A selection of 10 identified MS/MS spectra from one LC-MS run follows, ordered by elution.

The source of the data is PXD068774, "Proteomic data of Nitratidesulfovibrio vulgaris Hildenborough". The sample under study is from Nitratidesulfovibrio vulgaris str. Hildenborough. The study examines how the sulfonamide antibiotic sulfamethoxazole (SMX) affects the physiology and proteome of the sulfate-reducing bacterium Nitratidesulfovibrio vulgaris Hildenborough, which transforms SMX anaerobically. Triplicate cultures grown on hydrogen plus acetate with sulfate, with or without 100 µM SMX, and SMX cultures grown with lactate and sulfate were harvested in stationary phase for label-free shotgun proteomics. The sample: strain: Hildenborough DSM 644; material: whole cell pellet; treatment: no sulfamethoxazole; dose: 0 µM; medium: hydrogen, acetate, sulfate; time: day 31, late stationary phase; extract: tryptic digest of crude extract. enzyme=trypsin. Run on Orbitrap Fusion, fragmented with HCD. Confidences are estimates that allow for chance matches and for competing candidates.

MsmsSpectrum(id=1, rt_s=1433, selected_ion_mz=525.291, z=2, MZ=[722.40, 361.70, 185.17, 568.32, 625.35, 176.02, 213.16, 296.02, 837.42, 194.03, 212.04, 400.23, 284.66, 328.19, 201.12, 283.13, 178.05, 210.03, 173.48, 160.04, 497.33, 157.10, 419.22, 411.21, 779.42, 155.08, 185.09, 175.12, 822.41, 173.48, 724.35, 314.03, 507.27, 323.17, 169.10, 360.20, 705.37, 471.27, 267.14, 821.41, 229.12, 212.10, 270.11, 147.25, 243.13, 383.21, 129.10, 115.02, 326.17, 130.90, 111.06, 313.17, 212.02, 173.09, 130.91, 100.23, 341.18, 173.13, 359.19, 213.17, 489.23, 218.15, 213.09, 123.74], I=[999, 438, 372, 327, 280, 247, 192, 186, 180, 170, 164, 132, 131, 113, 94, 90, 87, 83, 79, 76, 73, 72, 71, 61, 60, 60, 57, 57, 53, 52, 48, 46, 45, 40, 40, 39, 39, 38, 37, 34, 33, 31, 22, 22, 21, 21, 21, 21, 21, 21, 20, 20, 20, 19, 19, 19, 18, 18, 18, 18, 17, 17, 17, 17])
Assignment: VLDPGPAPQR
Assignment confidence: 0.99
Labelled peaks: 722.40 -> y(7); 361.70 -> y(7)^2+; 185.17 -> a(2); 568.32 -> y(5); 625.35 -> y(6); 213.16 -> b(2); 837.42 -> y(8); 400.23 -> y(3); 284.66 -> y(5)^2+; 328.19 -> b(3); 201.12 -> internal-LD-CO; 419.22 -> y(8)^2+; 155.08 -> internal-PG; 185.09 -> internal-DP-CO; 175.12 -> y(1); 323.17 -> internal-PGPA; 169.10 -> internal-PA; 705.37 -> y(7)-NH3; 471.27 -> y(4); 229.12 -> internal-LD; 270.11 -> internal-DPG; 383.21 -> y(3)-NH3; 326.17 -> internal-LDP; 313.17 -> y(6)^2+; 213.09 -> internal-DP

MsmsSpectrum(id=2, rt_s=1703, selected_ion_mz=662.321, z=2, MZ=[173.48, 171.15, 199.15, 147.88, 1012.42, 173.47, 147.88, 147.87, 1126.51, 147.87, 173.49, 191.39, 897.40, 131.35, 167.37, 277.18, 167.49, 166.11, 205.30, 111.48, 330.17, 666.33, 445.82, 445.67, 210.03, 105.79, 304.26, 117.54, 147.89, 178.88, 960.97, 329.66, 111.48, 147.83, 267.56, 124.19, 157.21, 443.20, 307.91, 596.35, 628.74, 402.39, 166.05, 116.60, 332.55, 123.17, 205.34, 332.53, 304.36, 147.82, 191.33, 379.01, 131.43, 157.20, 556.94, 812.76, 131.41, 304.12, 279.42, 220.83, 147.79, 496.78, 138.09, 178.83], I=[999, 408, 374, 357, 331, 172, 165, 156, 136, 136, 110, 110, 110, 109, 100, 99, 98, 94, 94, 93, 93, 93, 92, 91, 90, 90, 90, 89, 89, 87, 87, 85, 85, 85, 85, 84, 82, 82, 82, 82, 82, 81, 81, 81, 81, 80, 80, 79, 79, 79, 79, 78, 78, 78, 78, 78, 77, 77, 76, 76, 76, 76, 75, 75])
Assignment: VVIDC(+57.02)ANGANYK
Assignment confidence: 0.90
Labelled peaks: 171.15 -> a(2); 199.15 -> b(2); 1012.42 -> y(9); 897.40 -> y(8); 666.33 -> y(6)

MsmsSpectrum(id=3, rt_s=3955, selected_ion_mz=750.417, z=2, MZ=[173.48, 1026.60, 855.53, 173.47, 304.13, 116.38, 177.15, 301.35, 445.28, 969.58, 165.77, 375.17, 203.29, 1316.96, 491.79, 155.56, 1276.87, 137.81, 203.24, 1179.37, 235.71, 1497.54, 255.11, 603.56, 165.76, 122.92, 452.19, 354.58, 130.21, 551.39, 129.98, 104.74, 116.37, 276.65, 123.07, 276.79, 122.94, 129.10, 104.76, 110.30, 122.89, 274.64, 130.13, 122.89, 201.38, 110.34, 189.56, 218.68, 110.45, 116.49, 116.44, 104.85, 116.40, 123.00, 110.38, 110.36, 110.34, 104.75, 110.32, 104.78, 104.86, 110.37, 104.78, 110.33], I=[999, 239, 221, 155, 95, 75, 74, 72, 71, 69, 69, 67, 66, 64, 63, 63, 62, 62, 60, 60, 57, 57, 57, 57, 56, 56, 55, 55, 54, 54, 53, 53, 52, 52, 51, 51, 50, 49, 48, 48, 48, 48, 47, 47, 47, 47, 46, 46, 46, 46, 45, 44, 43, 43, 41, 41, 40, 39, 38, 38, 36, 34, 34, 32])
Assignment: VGM(+15.99)AVGNPTLVAGLGK
Assignment confidence: 0.90
Labelled peaks: 1026.60 -> y(11); 855.53 -> y(9); 304.13 -> b(3); 445.28 -> y(5); 969.58 -> y(10); 375.17 -> b(4); 129.10 -> a(2)

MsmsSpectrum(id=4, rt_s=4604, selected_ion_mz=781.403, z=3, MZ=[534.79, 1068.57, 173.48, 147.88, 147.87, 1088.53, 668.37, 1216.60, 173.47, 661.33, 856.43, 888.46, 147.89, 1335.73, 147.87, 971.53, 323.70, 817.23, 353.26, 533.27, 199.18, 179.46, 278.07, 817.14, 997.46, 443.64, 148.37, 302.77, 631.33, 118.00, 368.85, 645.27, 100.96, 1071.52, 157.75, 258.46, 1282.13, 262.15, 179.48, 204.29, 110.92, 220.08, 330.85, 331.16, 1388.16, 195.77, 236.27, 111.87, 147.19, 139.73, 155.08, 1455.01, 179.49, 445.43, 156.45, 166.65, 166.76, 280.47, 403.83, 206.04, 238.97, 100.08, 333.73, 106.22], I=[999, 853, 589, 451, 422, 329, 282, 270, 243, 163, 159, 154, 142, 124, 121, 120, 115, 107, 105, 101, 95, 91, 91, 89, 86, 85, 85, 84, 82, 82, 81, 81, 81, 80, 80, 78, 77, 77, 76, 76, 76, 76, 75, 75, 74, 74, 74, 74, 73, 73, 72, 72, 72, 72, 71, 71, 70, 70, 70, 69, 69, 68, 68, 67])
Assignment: LENTISNLQIQAENLQAAESR
Assignment confidence: 0.90
Labelled peaks: 1088.53 -> y(10); 1216.60 -> y(11); 661.33 -> y(6); 888.46 -> y(8); 533.27 -> y(5); 1071.52 -> y(10)-NH3; 262.15 -> y(2)

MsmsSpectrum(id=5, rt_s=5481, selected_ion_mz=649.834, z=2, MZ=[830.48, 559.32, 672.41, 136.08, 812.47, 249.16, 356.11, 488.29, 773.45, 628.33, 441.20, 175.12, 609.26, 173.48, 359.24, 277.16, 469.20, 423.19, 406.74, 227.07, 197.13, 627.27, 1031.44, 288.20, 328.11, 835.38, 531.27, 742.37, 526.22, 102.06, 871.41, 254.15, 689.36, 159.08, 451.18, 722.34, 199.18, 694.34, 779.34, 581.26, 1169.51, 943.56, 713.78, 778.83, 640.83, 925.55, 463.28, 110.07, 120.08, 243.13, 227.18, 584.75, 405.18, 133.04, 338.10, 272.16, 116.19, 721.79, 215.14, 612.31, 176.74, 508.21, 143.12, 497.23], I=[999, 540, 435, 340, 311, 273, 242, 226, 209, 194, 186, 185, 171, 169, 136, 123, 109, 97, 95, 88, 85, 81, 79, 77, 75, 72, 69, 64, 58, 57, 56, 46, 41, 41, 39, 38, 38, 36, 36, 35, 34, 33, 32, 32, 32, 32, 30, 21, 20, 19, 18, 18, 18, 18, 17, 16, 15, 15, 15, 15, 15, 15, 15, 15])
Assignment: (-17.03)-QDEIGTLAEALR
Assignment confidence: 0.99
Labelled peaks: 830.48 -> y(8); 559.32 -> y(5); 672.41 -> y(6); 812.47 -> y(8)-H2O; 356.11 -> b(3); 488.29 -> y(4); 773.45 -> y(7); 441.20 -> a(4); 175.12 -> y(1); 609.26 -> b(6)-H2O; 359.24 -> y(3); 469.20 -> b(4); 406.74 -> y(8)-H2O^2+; 227.07 -> b(2); 197.13 -> internal-TL-H2O; 627.27 -> b(6); 288.20 -> y(2); 328.11 -> a(3); 526.22 -> b(5); 102.06 -> immonium E; 254.15 -> internal-IGT-H2O; 159.08 -> internal-GT; 451.18 -> b(4)-H2O; 722.34 -> b(7)-H2O; 943.56 -> y(9); 640.83 -> precursor-H2O^2+; 925.55 -> y(9)-H2O; 463.28 -> y(9)-H2O^2+; 243.13 -> internal-EI; 338.10 -> b(3)-H2O; 272.16 -> internal-IGT; 215.14 -> internal-TL; 508.21 -> b(5)-H2O
Probable second peptide in the scan: YLLLC(+57.02)NHC(+57.02)ENPPC(+57.02)VR, charge 3, m/z 648.97; its peaks: 277.16 -> b(2); 531.27 -> y(4); 628.33 -> y(5); 742.37 -> y(6); 871.41 -> y(7); 1031.44 -> y(8)

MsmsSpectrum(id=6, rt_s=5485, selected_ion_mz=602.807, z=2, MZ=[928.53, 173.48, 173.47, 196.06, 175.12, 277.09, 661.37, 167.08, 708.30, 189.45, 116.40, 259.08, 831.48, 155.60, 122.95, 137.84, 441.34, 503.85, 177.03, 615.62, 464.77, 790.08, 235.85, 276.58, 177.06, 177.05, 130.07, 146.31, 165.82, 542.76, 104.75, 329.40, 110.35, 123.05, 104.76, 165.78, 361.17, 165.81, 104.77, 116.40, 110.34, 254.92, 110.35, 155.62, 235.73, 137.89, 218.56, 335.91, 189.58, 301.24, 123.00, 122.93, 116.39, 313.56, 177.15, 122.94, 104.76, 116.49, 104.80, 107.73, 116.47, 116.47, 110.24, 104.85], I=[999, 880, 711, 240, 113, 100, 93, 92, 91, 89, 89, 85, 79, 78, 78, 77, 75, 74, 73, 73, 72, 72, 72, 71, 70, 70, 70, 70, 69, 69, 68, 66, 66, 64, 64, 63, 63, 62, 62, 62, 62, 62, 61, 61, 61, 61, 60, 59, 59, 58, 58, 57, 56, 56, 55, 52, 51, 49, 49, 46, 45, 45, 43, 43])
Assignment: EM(+15.99)PGLMELIR
Assignment confidence: 0.90
Labelled peaks: 928.53 -> y(8); 175.12 -> y(1); 277.09 -> b(2); 661.37 -> y(5); 259.08 -> b(2)-H2O; 831.48 -> y(7); 464.77 -> y(8)^2+

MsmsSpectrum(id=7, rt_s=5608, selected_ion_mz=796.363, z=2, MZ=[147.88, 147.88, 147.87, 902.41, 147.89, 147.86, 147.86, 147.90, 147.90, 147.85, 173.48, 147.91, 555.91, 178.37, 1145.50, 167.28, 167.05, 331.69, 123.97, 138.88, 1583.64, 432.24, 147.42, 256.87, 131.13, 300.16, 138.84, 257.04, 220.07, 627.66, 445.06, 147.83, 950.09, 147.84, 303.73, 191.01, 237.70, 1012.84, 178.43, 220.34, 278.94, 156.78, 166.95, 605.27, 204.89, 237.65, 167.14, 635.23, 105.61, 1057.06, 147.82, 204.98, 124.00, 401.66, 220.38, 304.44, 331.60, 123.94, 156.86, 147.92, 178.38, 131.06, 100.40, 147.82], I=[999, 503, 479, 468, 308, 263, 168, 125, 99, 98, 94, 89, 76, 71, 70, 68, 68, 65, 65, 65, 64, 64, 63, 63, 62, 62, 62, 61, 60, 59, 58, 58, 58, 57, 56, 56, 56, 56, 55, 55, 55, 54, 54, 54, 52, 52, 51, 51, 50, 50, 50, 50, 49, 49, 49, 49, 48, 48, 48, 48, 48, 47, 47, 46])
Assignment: IDAFGWPEEDWAR
Assignment confidence: 0.90
Labelled peaks: 902.41 -> y(7); 1145.50 -> y(9); 432.24 -> y(3); 300.16 -> b(3)

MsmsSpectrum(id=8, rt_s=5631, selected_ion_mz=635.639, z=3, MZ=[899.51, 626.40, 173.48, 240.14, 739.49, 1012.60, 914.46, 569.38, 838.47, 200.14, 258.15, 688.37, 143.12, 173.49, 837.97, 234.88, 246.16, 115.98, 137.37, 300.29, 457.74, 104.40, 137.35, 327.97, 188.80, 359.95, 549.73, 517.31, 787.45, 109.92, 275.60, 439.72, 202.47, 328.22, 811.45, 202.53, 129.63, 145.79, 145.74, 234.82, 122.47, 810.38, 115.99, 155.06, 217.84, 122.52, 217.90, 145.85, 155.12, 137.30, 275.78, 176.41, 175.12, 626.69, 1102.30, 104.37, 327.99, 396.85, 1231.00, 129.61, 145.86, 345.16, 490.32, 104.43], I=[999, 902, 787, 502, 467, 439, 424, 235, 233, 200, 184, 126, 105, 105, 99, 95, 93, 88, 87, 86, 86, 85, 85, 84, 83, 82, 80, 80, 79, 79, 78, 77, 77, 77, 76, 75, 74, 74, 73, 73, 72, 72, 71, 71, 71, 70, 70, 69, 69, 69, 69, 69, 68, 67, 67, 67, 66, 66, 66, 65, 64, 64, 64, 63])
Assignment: YGDEWINIPEEELAAR
Assignment confidence: 0.90
Labelled peaks: 914.46 -> y(8); 688.37 -> y(6); 246.16 -> y(2); 457.74 -> y(8)^2+; 175.12 -> y(1)
Probable second peptide in the scan: ASVLC(+57.02)LGPLLAR, charge 2, m/z 635.37; its peaks: 258.15 -> b(3); 569.38 -> y(5); 626.40 -> y(6); 739.49 -> y(7); 899.51 -> y(8); 1012.60 -> y(9)

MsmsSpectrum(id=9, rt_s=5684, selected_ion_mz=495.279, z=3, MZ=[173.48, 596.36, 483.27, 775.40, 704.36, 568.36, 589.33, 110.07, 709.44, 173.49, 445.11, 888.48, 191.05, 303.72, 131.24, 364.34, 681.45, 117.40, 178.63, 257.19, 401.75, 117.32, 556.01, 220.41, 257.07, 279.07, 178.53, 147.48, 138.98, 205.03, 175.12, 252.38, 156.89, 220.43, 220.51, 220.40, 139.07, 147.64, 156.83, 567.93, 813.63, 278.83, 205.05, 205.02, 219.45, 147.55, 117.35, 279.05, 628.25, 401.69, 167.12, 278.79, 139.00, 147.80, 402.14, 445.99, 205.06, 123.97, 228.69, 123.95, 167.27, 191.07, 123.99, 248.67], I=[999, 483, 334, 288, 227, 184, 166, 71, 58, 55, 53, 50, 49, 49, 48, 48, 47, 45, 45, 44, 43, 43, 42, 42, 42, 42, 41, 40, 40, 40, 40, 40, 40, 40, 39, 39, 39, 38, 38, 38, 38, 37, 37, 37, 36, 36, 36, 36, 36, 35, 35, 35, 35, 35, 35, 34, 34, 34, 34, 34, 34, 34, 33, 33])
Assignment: RSPAALLADSDLVR
Assignment confidence: 0.90
Labelled peaks: 596.36 -> b(6); 483.27 -> b(5); 775.40 -> y(7); 704.36 -> y(6); 568.36 -> a(6); 589.33 -> y(5); 709.44 -> b(7); 888.48 -> y(8); 681.45 -> a(7); 175.12 -> y(1)

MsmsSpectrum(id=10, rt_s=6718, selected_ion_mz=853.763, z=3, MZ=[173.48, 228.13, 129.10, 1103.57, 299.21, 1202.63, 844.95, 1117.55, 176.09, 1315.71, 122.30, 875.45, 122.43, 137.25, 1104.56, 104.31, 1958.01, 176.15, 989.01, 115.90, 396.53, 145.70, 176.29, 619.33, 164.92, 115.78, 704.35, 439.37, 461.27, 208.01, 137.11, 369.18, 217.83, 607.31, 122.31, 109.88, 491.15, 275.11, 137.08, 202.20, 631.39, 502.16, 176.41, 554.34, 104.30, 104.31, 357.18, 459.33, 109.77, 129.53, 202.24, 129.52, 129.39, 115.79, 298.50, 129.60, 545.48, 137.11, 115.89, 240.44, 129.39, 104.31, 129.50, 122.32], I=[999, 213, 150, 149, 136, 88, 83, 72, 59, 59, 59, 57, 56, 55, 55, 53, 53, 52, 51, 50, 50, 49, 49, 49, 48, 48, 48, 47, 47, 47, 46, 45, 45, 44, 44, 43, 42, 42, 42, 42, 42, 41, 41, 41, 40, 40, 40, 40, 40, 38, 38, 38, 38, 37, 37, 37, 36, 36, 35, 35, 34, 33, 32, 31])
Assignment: VAGVEEDTATGDVIVEVEDAVKGEK
Assignment confidence: 0.90
Labelled peaks: 228.13 -> b(3); 129.10 -> y(1)-H2O; 1103.57 -> y(10); 1202.63 -> y(11); 1315.71 -> y(12); 875.45 -> y(8); 461.27 -> y(4); 631.39 -> y(6)